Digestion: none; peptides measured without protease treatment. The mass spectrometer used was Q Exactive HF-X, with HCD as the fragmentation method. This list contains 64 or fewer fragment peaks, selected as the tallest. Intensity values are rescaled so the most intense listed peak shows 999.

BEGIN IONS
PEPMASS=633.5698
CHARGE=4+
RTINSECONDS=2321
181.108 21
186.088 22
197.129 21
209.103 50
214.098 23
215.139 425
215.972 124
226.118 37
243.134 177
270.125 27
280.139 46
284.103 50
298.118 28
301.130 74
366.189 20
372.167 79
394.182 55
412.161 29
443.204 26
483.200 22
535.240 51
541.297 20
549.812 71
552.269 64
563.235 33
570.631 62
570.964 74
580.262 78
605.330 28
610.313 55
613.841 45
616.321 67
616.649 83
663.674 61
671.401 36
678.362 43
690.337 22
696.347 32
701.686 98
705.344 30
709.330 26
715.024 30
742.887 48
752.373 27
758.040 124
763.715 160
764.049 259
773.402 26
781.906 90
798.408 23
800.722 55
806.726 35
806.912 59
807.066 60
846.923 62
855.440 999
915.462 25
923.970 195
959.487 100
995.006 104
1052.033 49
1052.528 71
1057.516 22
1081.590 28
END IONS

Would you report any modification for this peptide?
No modifications to list.

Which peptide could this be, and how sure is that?
- LEWNAAHPQEEQPQGQPIRRF (0.99)

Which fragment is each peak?
mz,ion
549.812,y9^2
613.841,y10^2
678.362,y11^2
742.887,y12^2
806.912,y13^2
855.440,y14^2
570.631,y14^3
923.970,y15^2
616.321,y15^3
959.487,y16^2
995.006,y17^2
663.674,y17^3
1052.033,y18^2
701.686,y18^3
763.715,y19^3
806.726,y20^3
243.134,b2
671.401,y5-NH3
1081.590,y9-NH3
541.297,y9-NH3^2
605.330,y10-NH3^2
798.408,y13-NH3^2
846.923,y14-NH3^2
915.462,y15-NH3^2
580.262,b10-NH3^2
215.139,a2
181.108,int AH-CO
186.088,int NA
209.103,int AH
226.118,int PQ
280.139,int AAH
301.130,int WN
372.167,int WNA
394.182,int NAAH
443.204,int WNAA
570.964,y14^3+i
764.049,y19^3+i
807.066,y20^3+i
1052.528,y18^2+i

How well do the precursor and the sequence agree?
Calculated m/z: 633.5689; error: +1.4 ppm.